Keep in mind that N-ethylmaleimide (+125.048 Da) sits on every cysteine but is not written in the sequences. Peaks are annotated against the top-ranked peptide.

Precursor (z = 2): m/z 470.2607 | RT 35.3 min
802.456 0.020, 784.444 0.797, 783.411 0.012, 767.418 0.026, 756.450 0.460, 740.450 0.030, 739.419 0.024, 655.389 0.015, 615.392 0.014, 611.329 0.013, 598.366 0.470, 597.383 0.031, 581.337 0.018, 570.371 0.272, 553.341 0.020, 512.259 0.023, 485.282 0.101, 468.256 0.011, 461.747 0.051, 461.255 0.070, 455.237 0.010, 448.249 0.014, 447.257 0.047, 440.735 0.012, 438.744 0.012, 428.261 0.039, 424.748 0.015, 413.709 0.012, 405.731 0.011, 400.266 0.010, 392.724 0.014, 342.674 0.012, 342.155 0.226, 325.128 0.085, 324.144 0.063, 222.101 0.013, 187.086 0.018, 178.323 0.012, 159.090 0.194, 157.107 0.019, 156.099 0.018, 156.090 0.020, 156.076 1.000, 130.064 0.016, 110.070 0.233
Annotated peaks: imm H = 110.070 | y1 = 156.076 | imm W = 159.090 | y2-H2O = 324.144 | y2 = 342.155 | b7²⁺ = 392.724 | a4 = 400.266 | b4 = 428.261 | y3 = 455.237 | prec-H2O²⁺ = 461.255 | prec-NH3²⁺ = 461.747 | b5-NH3 = 468.256 | b5 = 485.282 | y4 = 512.259 | a6 = 570.371 | b6-NH3 = 581.337 | b6 = 598.366 | y5 = 611.329 | a7 = 756.450 | b7-NH3 = 767.418 | y7 = 783.411 | b7 = 784.444
ID: RTAVGIWH - secure, 99%
Elemental formula: C43H66N14O10
Calculated mass: 938.5086 Da
Error: -1.9 ppm
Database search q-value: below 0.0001
Protein match: 60S ribosomal protein L37a (FGENESH: predicted gene_2.640, A0A061BBT3)
Protein's organism: Rhodotorula toruloides
Peptide ends: one end was not made by the enzyme

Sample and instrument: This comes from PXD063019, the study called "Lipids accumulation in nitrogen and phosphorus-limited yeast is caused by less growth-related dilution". Species listed for the study: Yarrowia lipolytica and Rhodotorula toruloides. Experimental condition: strain: IFO0880; material: cells; method: label-free data-dependent acquisition, Orbitrap Fusion Lumos. Peptides were generated by digestion with trypsin. MS2 fragmentation method: HCD.